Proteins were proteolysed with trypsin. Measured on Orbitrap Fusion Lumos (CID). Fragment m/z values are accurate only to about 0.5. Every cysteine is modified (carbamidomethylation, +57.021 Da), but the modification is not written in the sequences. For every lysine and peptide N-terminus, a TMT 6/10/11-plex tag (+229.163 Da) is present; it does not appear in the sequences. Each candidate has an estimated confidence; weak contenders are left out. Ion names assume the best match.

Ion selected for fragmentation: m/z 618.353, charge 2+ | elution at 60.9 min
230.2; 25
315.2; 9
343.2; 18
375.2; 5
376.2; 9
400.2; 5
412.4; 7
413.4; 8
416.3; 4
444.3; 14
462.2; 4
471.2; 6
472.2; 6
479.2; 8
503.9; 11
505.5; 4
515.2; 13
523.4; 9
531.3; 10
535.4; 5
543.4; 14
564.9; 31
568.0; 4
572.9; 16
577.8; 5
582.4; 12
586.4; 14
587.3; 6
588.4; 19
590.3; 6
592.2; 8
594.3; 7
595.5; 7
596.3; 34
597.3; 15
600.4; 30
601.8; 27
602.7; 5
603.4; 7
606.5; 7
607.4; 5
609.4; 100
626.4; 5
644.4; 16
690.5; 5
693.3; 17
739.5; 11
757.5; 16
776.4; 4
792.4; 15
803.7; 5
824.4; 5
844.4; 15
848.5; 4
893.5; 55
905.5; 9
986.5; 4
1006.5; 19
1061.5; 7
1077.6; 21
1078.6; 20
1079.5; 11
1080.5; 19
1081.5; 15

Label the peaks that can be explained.
479.2 y4
592.2 y5 +L
693.3 y6 +T
792.4 y7 +V
893.5 y8 +T
343.2 b1 +L
444.3 b2 +T
543.4 b3 +V
644.4 b4 +T
757.5 b5 +L
844.4 b6 +S
1061.5 b8 +CG
375.2 y3-NH3
462.2 y4-NH3
626.4 b4-H2O
739.5 b5-H2O
986.5 b7-H2O
315.2 a1
416.3 a2
609.4 p-H2O++

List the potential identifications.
{"LTVTLSCGR": 0.99}